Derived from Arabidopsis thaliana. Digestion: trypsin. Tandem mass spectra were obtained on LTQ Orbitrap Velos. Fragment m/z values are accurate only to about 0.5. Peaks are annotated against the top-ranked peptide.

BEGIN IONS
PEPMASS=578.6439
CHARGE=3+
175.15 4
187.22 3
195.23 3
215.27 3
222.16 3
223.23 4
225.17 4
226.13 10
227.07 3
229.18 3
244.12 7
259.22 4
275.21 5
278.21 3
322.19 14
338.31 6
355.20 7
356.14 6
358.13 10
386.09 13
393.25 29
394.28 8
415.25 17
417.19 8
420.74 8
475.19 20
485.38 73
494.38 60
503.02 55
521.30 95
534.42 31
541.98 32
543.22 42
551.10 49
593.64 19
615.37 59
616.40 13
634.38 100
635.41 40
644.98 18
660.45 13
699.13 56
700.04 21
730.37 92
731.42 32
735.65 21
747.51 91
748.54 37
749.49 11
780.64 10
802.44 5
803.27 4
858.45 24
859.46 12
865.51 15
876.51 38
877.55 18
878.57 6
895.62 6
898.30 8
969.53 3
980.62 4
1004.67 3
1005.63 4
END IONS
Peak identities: y1 175.15 | y2 322.19 | y3 393.25 | y3 iso1 394.28 | b3 415.25 | b7-H2O 2+ 420.74 | b8-H2O 2+ 485.38 | b8 2+ 494.38 | y8 2+ 503.02 | y4 521.30 | b9-H2O 2+ 541.98 | b9 2+ 551.10 | b5 615.37 | y5 634.38 | y5 iso1 635.41 | y11 2+ 660.45 | b6 730.37 | b6 iso1 731.42 | y6 747.51 | y6 iso1 748.54 | b13 2+ or y13-H2O 2+ 780.64 | b7 858.45 | b7 iso1 859.46 | y7 876.51 | y7 iso1 877.55 | b8-H2O 969.53 | y8 1004.67
Top candidate: REETVDKELLQAFR
Est. probability: 0.99
Modified residues: none
Bond coverage: 10 of 13
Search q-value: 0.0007
Stretches of unproven order: R1-E3, T4-V5